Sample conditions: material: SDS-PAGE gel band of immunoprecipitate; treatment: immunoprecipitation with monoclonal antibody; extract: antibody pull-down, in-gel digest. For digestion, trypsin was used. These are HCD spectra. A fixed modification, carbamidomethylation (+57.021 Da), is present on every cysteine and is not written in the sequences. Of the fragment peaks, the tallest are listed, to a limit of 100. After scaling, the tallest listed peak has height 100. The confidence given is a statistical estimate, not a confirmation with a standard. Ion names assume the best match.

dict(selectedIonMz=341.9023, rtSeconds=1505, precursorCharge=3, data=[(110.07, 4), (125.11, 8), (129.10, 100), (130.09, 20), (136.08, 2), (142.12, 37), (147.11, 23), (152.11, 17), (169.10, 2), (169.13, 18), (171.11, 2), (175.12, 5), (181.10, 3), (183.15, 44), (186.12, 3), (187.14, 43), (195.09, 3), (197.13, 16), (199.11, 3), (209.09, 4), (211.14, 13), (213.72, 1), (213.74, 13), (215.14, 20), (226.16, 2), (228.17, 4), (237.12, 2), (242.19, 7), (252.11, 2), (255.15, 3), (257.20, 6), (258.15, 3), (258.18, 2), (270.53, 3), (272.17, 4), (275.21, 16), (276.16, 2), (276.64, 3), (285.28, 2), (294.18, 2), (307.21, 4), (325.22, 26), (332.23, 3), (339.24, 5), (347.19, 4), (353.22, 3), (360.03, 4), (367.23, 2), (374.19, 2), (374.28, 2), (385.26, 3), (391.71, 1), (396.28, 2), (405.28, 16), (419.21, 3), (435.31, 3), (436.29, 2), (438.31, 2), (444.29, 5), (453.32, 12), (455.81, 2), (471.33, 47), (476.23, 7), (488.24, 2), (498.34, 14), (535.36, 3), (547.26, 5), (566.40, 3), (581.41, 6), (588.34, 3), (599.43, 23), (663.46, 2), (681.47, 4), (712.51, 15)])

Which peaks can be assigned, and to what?
129.10  y1-H2O
130.09  y1-NH3
147.11  y1
187.14  a2
197.13  b2-H2O
215.14  b2
257.20  y2-H2O
258.18  y2-NH3
270.53  y7+++
275.21  y2
294.18  b3-H2O
325.22  internal KPV
339.24  internal PLK
374.28  y3
405.28  y7++
436.29  internal PLKP
438.31  internal LKPV
453.32  y4-H2O
455.81  y8++
471.33  y4
535.36  b5-H2O
599.43  y5
663.46  internal PLKPVK
712.51  y6

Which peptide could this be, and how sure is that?
LTPLKPVKK - very strong, 99%